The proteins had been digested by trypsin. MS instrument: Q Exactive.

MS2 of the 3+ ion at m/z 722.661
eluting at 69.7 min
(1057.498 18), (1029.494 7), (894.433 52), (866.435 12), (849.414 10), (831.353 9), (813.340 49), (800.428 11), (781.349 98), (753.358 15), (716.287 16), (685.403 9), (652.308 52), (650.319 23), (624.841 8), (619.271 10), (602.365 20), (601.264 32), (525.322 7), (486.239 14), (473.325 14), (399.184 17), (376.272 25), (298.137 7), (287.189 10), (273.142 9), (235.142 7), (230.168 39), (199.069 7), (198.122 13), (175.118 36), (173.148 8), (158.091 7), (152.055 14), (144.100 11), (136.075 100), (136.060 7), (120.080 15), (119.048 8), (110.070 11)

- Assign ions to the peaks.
  136.075: imm Y
158.091: y1-NH3
175.118: y1
230.168: whole tag
287.189: b1
486.239: y4-H3PO4
601.264: y5-H3PO4
652.308: b4
716.287: y6-H3PO4
753.358: a5
781.349: b5
813.340: y7-H3PO4
866.435: a6
894.433: b6
1029.494: a7
1057.498: b7

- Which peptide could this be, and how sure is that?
  1) [TMT6plex]-GYSDEIYVVPDDS[Phospho]QNR (99%)